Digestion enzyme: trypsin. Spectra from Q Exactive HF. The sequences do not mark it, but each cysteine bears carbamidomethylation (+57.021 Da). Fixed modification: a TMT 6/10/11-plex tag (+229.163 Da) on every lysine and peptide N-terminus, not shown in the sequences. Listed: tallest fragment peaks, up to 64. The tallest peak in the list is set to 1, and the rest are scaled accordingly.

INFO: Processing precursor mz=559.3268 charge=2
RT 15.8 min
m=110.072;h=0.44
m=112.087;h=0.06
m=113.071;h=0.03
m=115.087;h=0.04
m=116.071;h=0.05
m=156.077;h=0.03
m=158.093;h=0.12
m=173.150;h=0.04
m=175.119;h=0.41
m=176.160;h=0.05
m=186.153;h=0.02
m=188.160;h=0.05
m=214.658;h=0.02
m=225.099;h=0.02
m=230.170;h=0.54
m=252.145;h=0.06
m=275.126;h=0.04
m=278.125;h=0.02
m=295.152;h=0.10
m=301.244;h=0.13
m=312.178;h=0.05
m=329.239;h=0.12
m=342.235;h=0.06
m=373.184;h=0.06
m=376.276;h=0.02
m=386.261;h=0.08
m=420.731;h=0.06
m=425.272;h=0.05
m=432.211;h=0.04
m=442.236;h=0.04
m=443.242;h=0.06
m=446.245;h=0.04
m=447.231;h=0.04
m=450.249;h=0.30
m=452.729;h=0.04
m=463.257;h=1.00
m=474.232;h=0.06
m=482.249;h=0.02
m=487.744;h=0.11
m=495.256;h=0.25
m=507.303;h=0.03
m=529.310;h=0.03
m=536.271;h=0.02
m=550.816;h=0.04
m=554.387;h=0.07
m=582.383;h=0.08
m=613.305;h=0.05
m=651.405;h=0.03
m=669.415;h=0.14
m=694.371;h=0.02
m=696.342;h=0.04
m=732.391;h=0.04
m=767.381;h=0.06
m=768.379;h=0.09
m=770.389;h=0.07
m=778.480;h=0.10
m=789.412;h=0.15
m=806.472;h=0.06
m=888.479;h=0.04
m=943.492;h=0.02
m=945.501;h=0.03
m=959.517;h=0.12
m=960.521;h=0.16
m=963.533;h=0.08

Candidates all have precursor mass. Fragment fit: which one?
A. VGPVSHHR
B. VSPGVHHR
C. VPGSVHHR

Choice A, VGPVSHHR. Matching b and y ions: 10 for A, 6 for B and 6 for C.

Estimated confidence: 99%
Matched peaks: 110.07 H immonium | 112.09 R-NH3 immonium | 158.09 y1-NH3 | 175.12 y1 | 225.10 internal SH | 230.17 whole tag | 275.13 internal HH | 295.15 y2-NH3 | 301.24 a1 | 312.18 y2 | 329.24 b1 | 386.26 b2 | 432.21 y3-NH3 | 536.27 y4 | 550.82 precursor-NH3++ | 554.39 a4 | 582.38 b4 | 651.41 b5-H2O | 669.42 b5 | 732.39 y6 | 778.48 a6 | 789.41 y7 | 806.47 b6